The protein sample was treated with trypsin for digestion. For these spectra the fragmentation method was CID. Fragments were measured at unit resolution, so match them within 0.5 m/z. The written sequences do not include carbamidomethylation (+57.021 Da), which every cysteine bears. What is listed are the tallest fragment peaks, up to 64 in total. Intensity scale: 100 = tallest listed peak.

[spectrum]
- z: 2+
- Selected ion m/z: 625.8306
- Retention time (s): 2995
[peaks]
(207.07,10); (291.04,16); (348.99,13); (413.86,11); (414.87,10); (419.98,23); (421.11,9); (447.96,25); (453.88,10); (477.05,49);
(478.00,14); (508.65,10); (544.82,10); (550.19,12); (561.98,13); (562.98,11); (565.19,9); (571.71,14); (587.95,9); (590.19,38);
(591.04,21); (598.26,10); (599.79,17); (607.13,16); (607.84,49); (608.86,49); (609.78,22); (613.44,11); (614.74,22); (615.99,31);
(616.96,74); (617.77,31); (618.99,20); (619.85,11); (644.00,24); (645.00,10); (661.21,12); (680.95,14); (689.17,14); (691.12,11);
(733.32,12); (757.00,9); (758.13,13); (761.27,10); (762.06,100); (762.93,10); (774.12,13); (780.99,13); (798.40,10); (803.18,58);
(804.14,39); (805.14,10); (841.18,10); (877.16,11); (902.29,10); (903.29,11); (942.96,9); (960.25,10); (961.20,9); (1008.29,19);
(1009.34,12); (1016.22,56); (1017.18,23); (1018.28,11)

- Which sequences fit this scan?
  - YANVNVIWSGK	0.99

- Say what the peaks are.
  {"291.04": "y3", "348.99": "b3", "419.98": "a4", "447.96": "b4", "477.05": "y4", "478.00": "y4 iso1", "508.65": "y9^2", "561.98": "b5", "590.19": "y5", "616.96": "p-H2O^2", "661.21": "b6", "689.17": "y6", "774.12": "b7", "803.18": "y7", "902.29": "y8", "960.25": "b8", "1016.22": "y9", "1017.18": "y9 iso1"}

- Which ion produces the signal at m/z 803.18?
  The peak at m/z 803.18 is assigned to y7, which represents the last 7 residues (NVIWSGK), charge 1+.